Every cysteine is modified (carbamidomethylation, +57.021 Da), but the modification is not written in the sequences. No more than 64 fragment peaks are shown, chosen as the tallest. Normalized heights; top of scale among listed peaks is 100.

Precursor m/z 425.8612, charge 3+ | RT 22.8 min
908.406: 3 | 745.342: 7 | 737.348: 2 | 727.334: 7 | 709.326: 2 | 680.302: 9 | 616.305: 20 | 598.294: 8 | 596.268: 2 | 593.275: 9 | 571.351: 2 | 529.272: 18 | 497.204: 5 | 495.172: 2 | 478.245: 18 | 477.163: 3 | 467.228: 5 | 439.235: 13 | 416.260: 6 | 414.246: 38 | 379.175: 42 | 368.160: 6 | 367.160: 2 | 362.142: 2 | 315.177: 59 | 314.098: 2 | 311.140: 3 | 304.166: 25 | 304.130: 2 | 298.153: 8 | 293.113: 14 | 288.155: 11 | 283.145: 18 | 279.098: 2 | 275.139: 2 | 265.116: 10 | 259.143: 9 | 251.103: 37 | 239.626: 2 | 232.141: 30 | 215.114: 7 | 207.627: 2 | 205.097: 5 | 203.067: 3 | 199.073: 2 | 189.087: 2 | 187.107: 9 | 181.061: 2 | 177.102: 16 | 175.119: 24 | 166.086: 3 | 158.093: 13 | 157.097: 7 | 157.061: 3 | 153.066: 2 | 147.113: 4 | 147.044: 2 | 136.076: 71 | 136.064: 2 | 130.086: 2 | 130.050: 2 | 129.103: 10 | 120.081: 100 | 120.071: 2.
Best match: VGFYESDVM[Oxidation]GR
Reliability: confident, 99%
Alternative assignments: -
Modified residues: oxidation on M9
Formula: C55H82N14O19S
Error: +1.3 ppm
Matched intensity: 80%
Bond coverage: 9 of 10
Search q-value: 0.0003
Organism: Homo sapiens
Order not fixed by the main ion series: V1-G2
Identified fragments: 120.081 imm. F, 136.076 imm. Y, 315.177 y3-CH4SO, 379.175 y3, 414.246 y4-CH4SO, 232.141 y2, 304.166 b3, 175.119 y1, 616.305 y6-CH4SO, 283.145 int. FY-CO, 529.272 y5-CH4SO, 478.245 y4, 177.102 int. GF-CO, 293.113 int. YE, 158.093 y1-NH3, 439.235 a4, 129.103 a2, 265.116 int. YE-CO, 593.275 y5, 680.302 y6, 157.097 b2, 215.114 y2-NH3, 368.160 int. GFY, 497.204 int. GFYE, 205.097 int. GF, 467.228 b4, 203.067 int. SD, 311.140 int. FY, 908.406 y8-CH4SO, 207.627 y4-CH4SO 2+, 495.172 int. YESD, 596.268 b5, 304.130 int. VM[Oxidation]G, 239.626 y4 2+

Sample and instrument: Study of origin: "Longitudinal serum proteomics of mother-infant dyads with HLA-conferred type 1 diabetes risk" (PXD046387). Biological source: Homo sapiens. Recorded for this sample: material: serum; clinical group: HLA-conferred type 1 diabetes risk. The peptides come from proteins digested with trypsin. Spectra were acquired by HCD fragmentation; the instrument was Q Exactive HF.